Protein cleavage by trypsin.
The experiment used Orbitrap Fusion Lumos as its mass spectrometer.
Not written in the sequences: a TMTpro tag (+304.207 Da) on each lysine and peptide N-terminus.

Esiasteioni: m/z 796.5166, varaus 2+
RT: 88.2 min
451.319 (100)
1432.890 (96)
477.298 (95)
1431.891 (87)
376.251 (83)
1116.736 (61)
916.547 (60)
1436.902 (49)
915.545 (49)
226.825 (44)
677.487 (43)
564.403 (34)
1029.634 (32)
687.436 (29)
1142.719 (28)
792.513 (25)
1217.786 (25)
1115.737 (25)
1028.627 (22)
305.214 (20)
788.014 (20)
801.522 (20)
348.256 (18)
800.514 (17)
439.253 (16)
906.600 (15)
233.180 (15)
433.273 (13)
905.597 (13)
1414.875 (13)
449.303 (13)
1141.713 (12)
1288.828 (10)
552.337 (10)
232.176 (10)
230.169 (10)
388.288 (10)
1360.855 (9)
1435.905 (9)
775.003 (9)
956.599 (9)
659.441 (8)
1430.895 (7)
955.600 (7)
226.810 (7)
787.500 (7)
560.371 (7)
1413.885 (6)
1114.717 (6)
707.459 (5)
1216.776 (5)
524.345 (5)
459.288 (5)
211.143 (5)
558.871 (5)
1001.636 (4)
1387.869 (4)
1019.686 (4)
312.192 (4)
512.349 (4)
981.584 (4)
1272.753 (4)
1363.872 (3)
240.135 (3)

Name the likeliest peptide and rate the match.
ATPLLDLIK - confident

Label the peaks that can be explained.
211.143 [PL internal]; 305.214 [tag ion]; 312.192 [TPL internal]; 348.256 [a1]; 376.251 [b1]; 439.253 [PLLD internal]; 449.303 [a2]; 451.319 [y1]; 459.288 [b2-H2O]; 477.298 [b2]; 552.337 [PLLDL internal]; 564.403 [y2]; 659.441 [a4]; 677.487 [y3]; 687.436 [b4]; 792.513 [y4]; 800.514 [b5]; 905.597 [y5]; 915.545 [b6]; 1028.627 [b7]; 1115.737 [y7]; 1141.713 [b8]; 1216.776 [y8]

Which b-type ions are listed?
b1, b2, b4, b5, b6, b7 and b8.

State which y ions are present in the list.
y1, y2, y3, y4, y5, y7 and y8.

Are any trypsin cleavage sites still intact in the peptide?
No.